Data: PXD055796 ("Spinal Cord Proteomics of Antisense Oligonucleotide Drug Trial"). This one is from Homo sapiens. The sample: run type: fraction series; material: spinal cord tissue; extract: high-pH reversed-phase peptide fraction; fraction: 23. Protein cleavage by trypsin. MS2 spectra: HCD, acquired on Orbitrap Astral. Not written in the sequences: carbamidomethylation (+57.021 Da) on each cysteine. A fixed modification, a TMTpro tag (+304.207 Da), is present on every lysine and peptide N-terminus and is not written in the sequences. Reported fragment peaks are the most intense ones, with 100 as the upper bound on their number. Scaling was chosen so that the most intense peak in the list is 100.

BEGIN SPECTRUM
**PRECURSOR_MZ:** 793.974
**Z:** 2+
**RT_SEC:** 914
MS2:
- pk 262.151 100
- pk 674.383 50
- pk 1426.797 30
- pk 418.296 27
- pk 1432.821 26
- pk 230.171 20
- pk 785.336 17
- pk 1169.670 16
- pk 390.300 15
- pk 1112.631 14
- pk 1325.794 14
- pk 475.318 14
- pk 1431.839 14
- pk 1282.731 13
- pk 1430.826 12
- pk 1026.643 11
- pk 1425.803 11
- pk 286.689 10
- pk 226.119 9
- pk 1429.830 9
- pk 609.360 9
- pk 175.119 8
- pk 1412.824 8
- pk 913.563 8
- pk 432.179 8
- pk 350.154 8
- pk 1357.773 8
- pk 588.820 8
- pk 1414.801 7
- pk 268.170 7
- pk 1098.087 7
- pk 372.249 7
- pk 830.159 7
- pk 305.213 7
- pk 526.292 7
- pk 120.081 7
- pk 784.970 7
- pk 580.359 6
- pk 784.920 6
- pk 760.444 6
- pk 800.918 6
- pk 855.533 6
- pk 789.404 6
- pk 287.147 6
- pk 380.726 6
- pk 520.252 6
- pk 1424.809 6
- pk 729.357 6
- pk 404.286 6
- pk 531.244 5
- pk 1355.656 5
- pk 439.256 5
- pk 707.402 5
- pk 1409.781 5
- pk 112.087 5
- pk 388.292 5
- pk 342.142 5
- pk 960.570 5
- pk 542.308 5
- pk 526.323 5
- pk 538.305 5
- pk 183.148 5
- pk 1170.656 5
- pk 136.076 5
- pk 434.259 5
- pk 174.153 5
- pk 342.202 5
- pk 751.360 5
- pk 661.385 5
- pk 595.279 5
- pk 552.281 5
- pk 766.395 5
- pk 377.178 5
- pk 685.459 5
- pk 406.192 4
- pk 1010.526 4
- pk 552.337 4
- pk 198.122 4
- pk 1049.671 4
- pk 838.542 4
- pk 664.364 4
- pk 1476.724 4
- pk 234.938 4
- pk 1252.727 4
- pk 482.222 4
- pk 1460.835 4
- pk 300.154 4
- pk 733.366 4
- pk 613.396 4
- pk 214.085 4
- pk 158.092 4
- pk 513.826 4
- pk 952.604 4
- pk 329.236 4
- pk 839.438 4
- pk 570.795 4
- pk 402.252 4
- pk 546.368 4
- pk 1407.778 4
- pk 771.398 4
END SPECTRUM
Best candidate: LGPLLDILADSR (99%)
Elemental formula: C65[13C]7H124N16[15N]2O21
Theoretical neutral mass: 1585.9364 Da
Cleavages seen: 9 of 11
Protein: Mannosyl-oligosaccharide glucosidase (MOGS, Q13724)
Taxon: Homo sapiens
Residues whose order the peaks leave open: P3-L4, L8-A9
Identified fragments:
imm. R-NH3: 112.087
y1-NH3: 158.092
y1: 175.119
y2: 262.151
internal LAD: 300.154
intact tag: 305.213
internal LLD: 342.202
y3: 377.178
a1: 390.300
b1: 418.296
internal PLLD: 439.256
b2: 475.318
internal PLLDI: 552.337
y6: 674.383
b4: 685.459
y7-H2O: 771.398
p-H2O++: 784.970
y7: 789.404
b6: 913.563
b7: 1026.643
y10: 1112.631
b10: 1325.794
b11: 1412.824